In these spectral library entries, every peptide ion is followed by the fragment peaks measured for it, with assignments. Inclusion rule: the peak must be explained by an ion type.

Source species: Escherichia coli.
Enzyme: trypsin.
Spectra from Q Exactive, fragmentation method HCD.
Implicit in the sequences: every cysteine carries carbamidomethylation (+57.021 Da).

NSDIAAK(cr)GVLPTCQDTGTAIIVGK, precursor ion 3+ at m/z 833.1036
101.071 7 Q immonium
129.102 26 y1-H2O
130.087 7 y1-NH3
133.043 7 C(cam) immonium
147.113 18 y1
152.107 100 y3²⁺
157.097 6 int. GV
171.113 10 int. PT-CO
174.087 5 a2
183.150 6 int. LP-CO
185.056 5 b2-NH3
186.123 9 y2-H2O
187.108 5 y2-NH3
199.108 12 int. PT
202.082 31 b2
204.134 49 y2
211.144 4 int. LP
254.150 6 int. K(cr)G
268.165 10 int. AK(cr)
289.097 6 int. CQ
299.099 4 b3-H2O
303.203 39 y3
317.109 28 b3
325.187 8 int. AK(cr)G
339.203 11 int. AAK(cr)
341.128 9 int. PTC-H2O
353.219 17 int. K(cr)GV
359.137 7 int. PTC
396.224 4 int. AAK(cr)G
402.198 4 a4
404.125 4 int. CQD
416.287 28 y4
424.257 7 int. AK(cr)GV
430.192 11 b4
452.286 4 int. IAAK(cr)
487.200 8 int. PTCQ
501.229 10 b5
529.373 7 y5
555.240 7 b6-NH3
572.270 12 b6
600.410 6 y6
602.224 15 int. PTCQD
631.826 6 y12²⁺
701.454 5 y7
703.269 4 int. PTCQDT
721.874 7 y14-H2O²⁺
722.372 11 y14-NH3²⁺
730.874 46 y14²⁺
751.364 9 b7-NH3
758.477 15 y8
768.393 10 b7
787.415 15 y15²⁺
808.383 7 b8-NH3
825.415 13 b8
859.522 14 y9
907.447 8 b9-NH3
924.484 11 b9
974.554 17 y10
1020.533 4 b10-NH3
1037.551 4 b10
1102.618 9 y11
1262.652 8 y12
1363.672 4 y13
1442.732 8 y14-H2O
1460.740 18 y14
Probability: 99%

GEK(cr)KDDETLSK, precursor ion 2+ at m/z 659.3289
102.056 7 E immonium
129.102 74 y1-H2O
130.086 30 y1-NH3
147.113 63 y1
159.077 21 a2
187.072 17 b2
201.124 2 int. LS
215.140 2 int. TL
216.134 24 y2-H2O
217.119 2 y2-NH3
234.145 100 y2
325.224 20 int. K(cr)K
326.171 10 int. EK(cr)
329.219 4 y3-H2O
347.229 35 y3
359.158 2 int. KDD
365.183 20 b3-H2O
383.193 48 b3
430.268 2 y4-H2O
448.278 18 y4
461.151 8 int. DDET
477.213 5 b8-H2O²⁺
486.220 2 b8²⁺
493.282 4 b4-H2O
555.279 7 int. K(cr)KDD
557.290 11 y9-H2O²⁺
566.299 86 y9²⁺
577.322 16 y5
621.814 10 y10-H2O²⁺
626.314 12 b5
630.821 3 y10²⁺
650.326 14 precursor-H2O²⁺
692.347 16 y6
741.344 11 b6
789.360 11 y7-H2O
807.373 66 y7
870.381 11 b7
917.461 8 y8-H2O
918.448 3 y8-NH3
935.469 66 y8
953.423 11 b8-H2O
971.428 12 b8
1056.516 2 a9
1066.507 9 b9-H2O
1084.526 12 b9
1131.589 13 y9
1171.545 5 b10
Probability: 99%

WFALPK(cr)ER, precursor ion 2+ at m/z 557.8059
112.088 1 R-NH3 immonium
120.081 13 F immonium
158.095 2 y1-NH3
159.092 48 W immonium
175.119 21 y1
219.112 2 int. FA
266.186 4 int. PK(cr)-CO
294.181 11 int. PK(cr)
299.171 8 y4²⁺
304.163 1 y2
306.160 41 a2
334.155 30 b2
391.235 10 y6²⁺
405.192 22 b3
423.224 4 int. PK(cr)E
483.254 1 y3-NH3
500.283 1 y3
580.310 17 y4-NH3
597.336 86 y4
693.392 1 y5-NH3
710.421 28 y5
781.457 100 y6
923.459 1 b7-NH3
928.526 38 y7
Probability: 99%